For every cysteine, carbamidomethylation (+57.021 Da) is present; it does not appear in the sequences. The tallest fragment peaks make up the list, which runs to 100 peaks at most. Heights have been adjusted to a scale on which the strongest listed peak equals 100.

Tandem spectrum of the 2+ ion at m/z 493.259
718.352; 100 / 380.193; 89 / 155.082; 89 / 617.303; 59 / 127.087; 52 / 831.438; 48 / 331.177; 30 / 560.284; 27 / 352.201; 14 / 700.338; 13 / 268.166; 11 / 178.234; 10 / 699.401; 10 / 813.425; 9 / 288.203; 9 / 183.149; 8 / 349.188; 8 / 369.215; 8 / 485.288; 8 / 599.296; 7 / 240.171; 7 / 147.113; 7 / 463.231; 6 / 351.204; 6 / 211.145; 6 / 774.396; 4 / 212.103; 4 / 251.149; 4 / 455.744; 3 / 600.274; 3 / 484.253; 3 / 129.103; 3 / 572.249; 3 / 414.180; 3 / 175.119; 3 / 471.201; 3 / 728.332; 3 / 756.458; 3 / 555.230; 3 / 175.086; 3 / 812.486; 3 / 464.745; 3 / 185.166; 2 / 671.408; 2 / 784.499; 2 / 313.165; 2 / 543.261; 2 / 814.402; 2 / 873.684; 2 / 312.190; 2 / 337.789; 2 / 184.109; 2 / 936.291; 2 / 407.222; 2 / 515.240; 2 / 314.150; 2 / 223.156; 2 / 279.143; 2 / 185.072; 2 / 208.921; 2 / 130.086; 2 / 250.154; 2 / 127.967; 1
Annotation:
147.113	y1
349.188	y2
463.231	y3
560.284	y4
617.303	y5
718.352	y6
831.438	y7
464.745	y8^2+
155.082	b2
268.166	b3
369.215	b4
129.103	y1-18
130.086	y1-17
331.177	y2-18
543.261	y4-17
600.274	y5-17
700.338	y6-18
813.425	y7-18
455.744	y8-18^2+
250.154	b3-18
351.204	b4-18
127.087	a2
240.171	a3
484.253	parent-18^2+
183.149	int. PL-28
184.109	int. PN-28
211.145	int. PL
212.103	int. PN
312.190	int. PLT
414.180	int. PNW(+15.99)
471.201	int. GPNW(+15.99)
Plausible peptides:
  GPLTGPNW(+15.99)K, probable, 90%
Modifications: oxidation on W8; Chemical formula: C45H68N12O13; Calculated mass: 984.5029 Da; Bond coverage: 8 of 8; Protein: Phosphatidylinositol transfer protein alpha isoform (LOC113494437, A0A7E5VJR5); Neutral mass: 984.503 Da

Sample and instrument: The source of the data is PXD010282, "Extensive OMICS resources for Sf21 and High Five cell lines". Species in the dataset: Spodoptera frugiperda and Trichoplusia ni. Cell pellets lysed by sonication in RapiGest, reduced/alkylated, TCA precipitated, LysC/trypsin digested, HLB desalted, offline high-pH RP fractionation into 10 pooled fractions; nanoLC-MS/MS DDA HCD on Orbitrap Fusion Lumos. Conditions of this sample: strain: High Five; material: cells; extract: tryptic peptides, high pH reversed-phase prefractionated; method: MaxQuant Andromeda peak list, HCD FTMS. Digestion: trypsin. Fragments with a clear isotope pattern were recalculated as singly charged ions.